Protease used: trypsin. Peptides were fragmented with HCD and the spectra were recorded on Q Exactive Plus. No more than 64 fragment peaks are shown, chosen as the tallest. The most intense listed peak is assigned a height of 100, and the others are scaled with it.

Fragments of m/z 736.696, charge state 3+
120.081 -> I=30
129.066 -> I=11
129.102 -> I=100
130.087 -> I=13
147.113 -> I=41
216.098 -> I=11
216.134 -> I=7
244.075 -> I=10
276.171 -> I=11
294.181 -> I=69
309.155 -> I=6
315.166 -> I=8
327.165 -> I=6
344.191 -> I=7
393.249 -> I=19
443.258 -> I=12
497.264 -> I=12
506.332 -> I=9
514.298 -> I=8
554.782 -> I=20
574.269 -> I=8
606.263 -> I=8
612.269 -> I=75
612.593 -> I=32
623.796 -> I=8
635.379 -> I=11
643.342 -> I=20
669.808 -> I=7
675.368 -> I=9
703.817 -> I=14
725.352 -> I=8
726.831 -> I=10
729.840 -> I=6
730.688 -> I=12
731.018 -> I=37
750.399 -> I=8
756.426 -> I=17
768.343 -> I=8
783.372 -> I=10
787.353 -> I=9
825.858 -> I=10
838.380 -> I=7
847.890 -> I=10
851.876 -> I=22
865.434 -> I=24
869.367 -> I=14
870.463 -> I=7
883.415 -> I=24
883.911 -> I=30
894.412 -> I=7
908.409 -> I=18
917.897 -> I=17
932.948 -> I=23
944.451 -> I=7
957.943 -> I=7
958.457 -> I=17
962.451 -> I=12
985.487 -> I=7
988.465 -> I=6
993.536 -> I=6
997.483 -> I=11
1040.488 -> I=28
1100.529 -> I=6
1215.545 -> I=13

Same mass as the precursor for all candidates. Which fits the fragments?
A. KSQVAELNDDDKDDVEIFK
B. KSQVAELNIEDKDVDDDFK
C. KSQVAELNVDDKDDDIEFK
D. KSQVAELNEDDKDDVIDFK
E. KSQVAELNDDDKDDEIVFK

Choice E, KSQVAELNDDDKDDEIVFK. Matched b and y ions: 28 for A, 17 for B, 17 for C, 17 for D and 32 for E.

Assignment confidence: high
Identified fragments: immonium F (120.081), y1-H2O (129.102), y1-NH3 (130.087), y1 (147.113), int SQ (216.098), b2 (216.134), y2-H2O (276.171), y2 (294.181), int SQV (315.166), b3-NH3 (327.165), b3 (344.191), y3 (393.249), b4 (443.258), y8++ (497.264), y4 (506.332), b5 (514.298), y9++ (554.782), y5 (635.379), b6 (643.342), y11++ (669.808), y12++ (726.831), b13++ (729.840), precursor-H2O+++ (730.688), precursor-NH3+++ (731.018), y6 (750.399), b7 (756.426), y13++ (783.372), b14++ (787.353), y14++ (847.890), b15++ (851.876), y7 (865.434), b8 (870.463), y15++ (883.415), y15++ isotope (883.911), b16++ (908.409), y16++ (932.948), b17++ (957.943), b9 (985.487), y17-NH3++ (988.465), y8 (993.536), y18++ (1040.488), b10 (1100.529), b11 (1215.545)